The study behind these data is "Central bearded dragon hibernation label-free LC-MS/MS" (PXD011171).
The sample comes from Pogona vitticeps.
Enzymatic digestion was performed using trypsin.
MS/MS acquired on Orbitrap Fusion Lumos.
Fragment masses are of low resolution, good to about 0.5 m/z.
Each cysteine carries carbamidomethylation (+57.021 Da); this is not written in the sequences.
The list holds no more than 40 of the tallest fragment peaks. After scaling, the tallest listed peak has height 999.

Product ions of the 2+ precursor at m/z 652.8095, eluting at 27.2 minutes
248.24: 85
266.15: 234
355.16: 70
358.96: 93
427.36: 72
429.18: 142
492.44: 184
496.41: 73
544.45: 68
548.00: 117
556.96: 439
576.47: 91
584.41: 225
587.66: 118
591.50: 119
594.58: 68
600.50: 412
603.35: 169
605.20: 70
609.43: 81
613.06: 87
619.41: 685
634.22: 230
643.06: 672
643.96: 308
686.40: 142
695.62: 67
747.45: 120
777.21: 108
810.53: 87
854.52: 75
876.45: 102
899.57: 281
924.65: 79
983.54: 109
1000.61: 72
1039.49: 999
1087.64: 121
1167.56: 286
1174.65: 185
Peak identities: 619.41: y6, 747.45: y7 +K, 876.45: y8 +E, 1039.49: y9 +Y, 1167.56: y10 +K, 584.41: y10^2+, 266.15: b2 +HK, 429.18: b3 +Y, 686.40: b5 +EK, 854.52: b7 +PA, 983.54: b8 +E, 492.44: b8^2+, 556.96: b9^2+ +E, 600.50: b10^2+ +S, 248.24: b2-18
Shortlist:
- HKYEKPAEESS (very strong, 99%)
PTMs: none
Elemental formula: C56H85N15O21
Monoisotopic mass: 1303.6044 Da
Share of listed intensity explained: 55%
Backbone bonds with an ion: 9 of 10
Protein: Complex III subunit 9 (UQCR10, A0A6J0UBC0)
Taxon: Pogona vitticeps
Measured neutral mass: 1303.604 Da
Order not shown by the fragments: P6-A7